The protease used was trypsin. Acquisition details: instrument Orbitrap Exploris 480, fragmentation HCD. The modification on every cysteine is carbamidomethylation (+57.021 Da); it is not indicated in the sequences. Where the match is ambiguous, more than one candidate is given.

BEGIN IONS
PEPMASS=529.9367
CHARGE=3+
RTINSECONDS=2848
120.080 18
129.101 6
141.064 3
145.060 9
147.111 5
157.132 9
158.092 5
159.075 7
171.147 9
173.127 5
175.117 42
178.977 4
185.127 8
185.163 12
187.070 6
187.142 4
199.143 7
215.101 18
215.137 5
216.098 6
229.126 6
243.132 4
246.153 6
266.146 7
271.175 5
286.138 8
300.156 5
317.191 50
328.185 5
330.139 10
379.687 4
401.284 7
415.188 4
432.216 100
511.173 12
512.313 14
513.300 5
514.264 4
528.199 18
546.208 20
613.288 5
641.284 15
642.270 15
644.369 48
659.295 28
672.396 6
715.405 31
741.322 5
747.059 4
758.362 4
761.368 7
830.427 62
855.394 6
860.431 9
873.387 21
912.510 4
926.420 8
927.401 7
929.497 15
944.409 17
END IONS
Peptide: SGANSEIVDALVDAAR (confidence 99%)
Mods: none; Chemical formula: C65H110N20O26; Calculated mass: 1586.7900 Da; Precursor mass error: -1.1 ppm; Neutral mass: 1586.788 Da; Stretches of unproven order: S1-G2, S5-E6
Annotation: 175.117 y1 | 246.153 y2 | 317.191 y3 | 432.216 y4 | 266.146 y5++ | 644.369 y6 | 715.405 y7 | 830.427 y8 | 929.497 y9 | 145.060 b2 | 216.098 b3 | 330.139 b4 | 546.208 b6 | 659.295 b7 | 758.362 b8 | 873.387 b9 | 158.092 y1-NH3 | 229.126 y2-NH3 | 415.188 y4-NH3 | 514.264 y5-NH3 | 528.199 b6-H2O | 641.284 b7-H2O | 642.270 b7-NH3 | 926.420 b10-H2O | 927.401 b10-NH3 | 157.132 internal-AL-CO | 159.075 internal-DA-CO | 185.127 internal-AL | 187.070 internal-DA | 215.101 internal-VD | 215.137 internal-EI-CO | 243.132 internal-EI | 286.138 internal-VDA | 300.156 internal-DAL | 328.185 internal-IVD